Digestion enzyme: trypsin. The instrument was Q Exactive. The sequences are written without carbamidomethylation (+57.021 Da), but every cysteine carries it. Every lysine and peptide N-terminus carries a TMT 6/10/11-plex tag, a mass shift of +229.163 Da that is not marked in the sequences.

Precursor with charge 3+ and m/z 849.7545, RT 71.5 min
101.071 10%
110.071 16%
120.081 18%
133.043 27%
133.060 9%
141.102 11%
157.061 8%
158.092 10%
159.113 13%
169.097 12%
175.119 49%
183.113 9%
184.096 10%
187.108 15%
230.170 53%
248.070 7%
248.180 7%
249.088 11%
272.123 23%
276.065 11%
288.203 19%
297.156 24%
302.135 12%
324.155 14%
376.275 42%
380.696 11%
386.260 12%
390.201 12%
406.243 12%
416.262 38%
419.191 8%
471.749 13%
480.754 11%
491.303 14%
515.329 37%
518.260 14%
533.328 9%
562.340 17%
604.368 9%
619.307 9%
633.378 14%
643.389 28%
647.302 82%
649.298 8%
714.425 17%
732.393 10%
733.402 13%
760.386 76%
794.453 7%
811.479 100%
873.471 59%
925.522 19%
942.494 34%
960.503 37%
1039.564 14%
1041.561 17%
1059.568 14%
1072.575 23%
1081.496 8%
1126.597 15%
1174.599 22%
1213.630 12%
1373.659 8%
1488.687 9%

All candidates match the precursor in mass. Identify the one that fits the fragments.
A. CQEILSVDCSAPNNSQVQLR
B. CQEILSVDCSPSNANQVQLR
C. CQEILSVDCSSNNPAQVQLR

Chosen: C (CQEILSVDCSSNNPAQVQLR).

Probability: 99%
Assignments: 175.119 (y1); 288.203 (y2); 416.262 (y3); 515.329 (y4); 643.389 (y5); 714.425 (y6); 811.479 (y7); 406.243 (y7^2); 925.522 (y8); 1039.564 (y9); 1126.597 (y10); 1213.630 (y11); 1373.659 (y12); 1488.687 (y13); 390.201 (b1); 518.260 (b2); 647.302 (b3); 760.386 (b4); 873.471 (b5); 960.503 (b6); 1059.568 (b7); 1174.599 (b8); 158.092 (y1-17); 794.453 (y7-17); 942.494 (b6-18); 1041.561 (b7-18); 619.307 (a3); 732.393 (a4); 141.102 (PA-28 internal); 159.113 (SV-28 internal); 169.097 (PA internal); 187.108 (SV internal); 248.070 (CS internal); 276.065 (DC internal); 297.156 (PAQ internal); 302.135 (SVD internal); 101.071 (immonium Q); 133.043 (immonium C(cam)); 230.170 (whole tag)